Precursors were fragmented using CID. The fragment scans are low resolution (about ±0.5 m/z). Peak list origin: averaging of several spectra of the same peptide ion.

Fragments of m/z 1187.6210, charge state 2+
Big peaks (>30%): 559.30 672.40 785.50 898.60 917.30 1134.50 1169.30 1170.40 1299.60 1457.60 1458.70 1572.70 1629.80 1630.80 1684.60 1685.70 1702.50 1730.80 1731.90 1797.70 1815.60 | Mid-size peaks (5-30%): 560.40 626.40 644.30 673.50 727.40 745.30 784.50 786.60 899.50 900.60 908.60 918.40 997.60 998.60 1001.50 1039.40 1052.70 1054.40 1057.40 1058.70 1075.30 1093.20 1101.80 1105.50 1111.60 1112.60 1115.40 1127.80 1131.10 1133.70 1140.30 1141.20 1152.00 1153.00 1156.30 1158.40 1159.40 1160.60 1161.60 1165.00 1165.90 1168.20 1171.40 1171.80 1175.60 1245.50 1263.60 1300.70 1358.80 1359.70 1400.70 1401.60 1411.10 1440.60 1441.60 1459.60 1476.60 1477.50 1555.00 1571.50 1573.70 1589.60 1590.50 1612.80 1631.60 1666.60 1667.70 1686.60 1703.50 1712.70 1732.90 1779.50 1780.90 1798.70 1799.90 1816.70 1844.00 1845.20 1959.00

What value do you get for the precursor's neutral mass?
Mass (neutral) 2373.227 Da, computed as (m/z − 1.00728) × 2.

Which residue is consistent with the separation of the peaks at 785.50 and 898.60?
For a gap of 113.10, the match is leucine or isoleucine (L/I), with residue mass 113.08.

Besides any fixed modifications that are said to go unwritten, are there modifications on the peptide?
No, nothing to report.

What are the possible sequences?
  TAQDDITGDGTTSNVLIIGELLK (confidence 0.99)

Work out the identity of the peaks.
559.30 y(5) | 560.40 y(5) M+1 | 644.30 b(6) | 672.40 y(6) | 673.50 y(6) M+1 | 745.30 b(7) | 785.50 y(7) | 786.60 y(7) M+1 | 898.60 y(8) | 899.50 y(8) M+1 | 917.30 b(9) | 918.40 b(9) M+1 | 997.60 y(9) | 998.60 y(9) M+1 | 1057.40 b(11)-H2O | 1075.30 b(11) | 1111.60 y(10) | 1112.60 y(10) M+1 | 1158.40 b(12)-H2O | 1245.50 b(13)-H2O | 1263.60 b(13) | 1299.60 y(12) | 1300.70 y(12) M+1 | 1400.70 y(13) | 1401.60 y(13) M+1 | 1457.60 y(14) | 1458.70 y(14) M+1 | 1476.60 b(15) | 1477.50 b(15) M+1 | 1572.70 y(15) | 1573.70 y(15) M+1 | 1589.60 b(16) | 1590.50 b(16) M+1 | 1612.80 y(16)-NH3 | 1629.80 y(16) | 1630.80 y(16) M+1 | 1702.50 b(17) | 1703.50 b(17) M+1 | 1730.80 y(17) | 1731.90 y(17) M+1 | 1797.70 b(18)-H2O | 1798.70 b(18)-H2O M+1 | 1815.60 b(18) | 1816.70 b(18) M+1 | 1844.00 y(18) | 1845.20 y(18) M+1 | 1959.00 y(19)

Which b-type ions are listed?
b6, b7, b9, b11, b13, b15, b16, b17 and b18.